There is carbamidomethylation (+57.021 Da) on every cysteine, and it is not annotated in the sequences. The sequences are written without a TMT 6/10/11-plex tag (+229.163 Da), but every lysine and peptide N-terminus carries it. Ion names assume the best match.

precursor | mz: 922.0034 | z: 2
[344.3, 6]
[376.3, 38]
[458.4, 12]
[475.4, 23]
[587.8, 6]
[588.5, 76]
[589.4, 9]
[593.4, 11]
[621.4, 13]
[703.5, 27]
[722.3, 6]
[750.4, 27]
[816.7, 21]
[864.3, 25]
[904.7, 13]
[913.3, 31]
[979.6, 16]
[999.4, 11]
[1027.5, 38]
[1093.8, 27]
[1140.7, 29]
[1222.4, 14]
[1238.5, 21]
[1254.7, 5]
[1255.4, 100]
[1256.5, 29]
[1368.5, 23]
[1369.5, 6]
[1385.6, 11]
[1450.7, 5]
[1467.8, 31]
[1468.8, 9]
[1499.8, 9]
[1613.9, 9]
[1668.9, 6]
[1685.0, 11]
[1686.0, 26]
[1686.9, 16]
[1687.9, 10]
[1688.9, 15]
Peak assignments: 344.3 (b1), 376.3 (y1), 458.4 (b2), 475.4 (y2), 588.5 (y3), 589.4 (y3+i), 593.4 (a3), 621.4 (b3), 703.5 (y4), 722.3 (a4), 750.4 (b4), 816.7 (y5), 864.3 (b5), 913.3 (precursor-H2O(2+)), 979.6 (y6), 1027.5 (b6), 1093.8 (y7), 1140.7 (b7), 1238.5 (b8-NH3), 1255.4 (b8), 1256.5 (b8+i), 1368.5 (b9), 1369.5 (b9+i), 1385.6 (y9), 1450.7 (b10-NH3), 1467.8 (b10), 1468.8 (b10+i), 1499.8 (y10)
ID: NNYENYIDIVK (almost certain)
Formula: C78[13C]8H133N17[15N]2O25
Calculated monoisotopic mass: 1841.9929 Da
Matched intensity: 83%
Cleavages seen: 10 of 10
From protein: Polynucleotide 5'-hydroxyl-kinase NOL9 (NOL9, Q5SY16)
Taxon: Homo sapiens
Order not shown by the fragments: none

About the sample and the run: Sample source (organism): Homo sapiens. Experimental condition: run type: fraction series; material: hiPSC-derived pancreatic endocrine cells and adult pancreatic islets (mixed in TMT pool); extract: basic pH reversed-phase peptide fraction. Peptides were generated by digestion with trypsin. Note that the data were acquired on Orbitrap Fusion with CID fragmentation. Fragments were measured at unit resolution, so match them within 0.5 m/z.